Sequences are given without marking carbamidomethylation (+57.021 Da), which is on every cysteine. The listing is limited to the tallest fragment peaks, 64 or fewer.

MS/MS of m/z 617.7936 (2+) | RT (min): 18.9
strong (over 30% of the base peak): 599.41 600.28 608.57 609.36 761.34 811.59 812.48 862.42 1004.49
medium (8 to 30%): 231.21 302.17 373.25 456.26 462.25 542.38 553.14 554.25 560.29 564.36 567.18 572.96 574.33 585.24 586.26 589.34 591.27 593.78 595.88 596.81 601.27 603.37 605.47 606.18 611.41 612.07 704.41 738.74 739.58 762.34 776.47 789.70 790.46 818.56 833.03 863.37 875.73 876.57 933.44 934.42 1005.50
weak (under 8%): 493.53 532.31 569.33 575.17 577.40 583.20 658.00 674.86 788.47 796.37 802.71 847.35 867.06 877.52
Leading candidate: TEAATGLEGEEK
Reliability: 99%
Close rivals: none
Matched intensity: 33% | Bonds covered: 7 of 11 | Order not fixed by the main ion series: T1-E2, G9-K12
Assignments:
mz,ion
608.57,parent-H2O++
761.34,y7+
1004.49,y10+
862.42,y8+
591.27,y5+
933.44,y9+
1005.50,y10+ isotope
231.21,b2+
762.34,y7+ isotope
462.25,y4+
863.37,y8+ isotope
373.25,b4+
456.26,b5-H2O+
704.41,y6+
934.42,y9+ isotope
302.17,b3+

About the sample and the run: Spectra from Orbitrap Fusion ETD, fragmentation method CID. MS2 resolution: low (0.5 m/z tolerance). These are synthetic peptides, not a digest.